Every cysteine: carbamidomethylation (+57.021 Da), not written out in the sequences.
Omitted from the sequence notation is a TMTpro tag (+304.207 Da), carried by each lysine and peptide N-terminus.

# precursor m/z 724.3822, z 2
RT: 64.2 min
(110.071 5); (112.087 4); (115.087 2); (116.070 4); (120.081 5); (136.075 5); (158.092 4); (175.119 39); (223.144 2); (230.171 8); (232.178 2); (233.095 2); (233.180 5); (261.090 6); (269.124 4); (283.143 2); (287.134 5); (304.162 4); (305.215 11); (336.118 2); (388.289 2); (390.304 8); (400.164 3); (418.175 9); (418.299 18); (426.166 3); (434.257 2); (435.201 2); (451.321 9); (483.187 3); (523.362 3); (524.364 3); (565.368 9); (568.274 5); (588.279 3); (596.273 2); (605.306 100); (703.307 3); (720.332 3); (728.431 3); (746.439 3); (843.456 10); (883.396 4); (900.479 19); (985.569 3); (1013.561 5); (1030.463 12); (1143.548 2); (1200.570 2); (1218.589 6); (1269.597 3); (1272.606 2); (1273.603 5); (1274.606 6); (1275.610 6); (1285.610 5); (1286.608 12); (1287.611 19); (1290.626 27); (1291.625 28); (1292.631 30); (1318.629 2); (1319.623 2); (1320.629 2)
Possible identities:
#1 IFYDGIMER: 99%
PTMs: only the fixed ones; Formula: C60[13C]7H103N13[15N]2O18S; Calculated monoisotopic mass: 1446.7502 Da; Precursor error: -0.2 ppm; Share of listed intensity explained: 57%; Bond coverage: 8 of 8; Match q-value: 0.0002; Source protein: N-acetylaspartate synthetase (NAT8L, Q8N9F0); Location: 94-102; Species: Homo sapiens; Measured neutral mass: 1446.750 Da; Residues the ladder does not order: none
Peak identities:
R-17 immonium: 112.087
F immonium: 120.081
Y immonium: 136.075
y1-17: 158.092
y1: 175.119
internal ME-28: 233.095
internal ME: 261.090
y2-17: 287.134
y2: 304.162
intact tag: 305.215
internal YDG: 336.118
a1: 390.304
y3-17: 418.175
b1: 418.299
internal FYD: 426.166
y3: 435.201
internal FYDG: 483.187
b2: 565.368
y5-17: 588.279
y5: 605.306
y6-17: 703.307
y6: 720.332
b3: 728.431
b4: 843.456
y7: 883.396
b5: 900.479
a6: 985.569
b6: 1013.561
y8: 1030.463

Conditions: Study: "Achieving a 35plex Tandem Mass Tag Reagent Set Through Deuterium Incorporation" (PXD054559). The sample originates from Homo sapiens. Proteins were proteolysed with trypsin. Fragmented using HCD.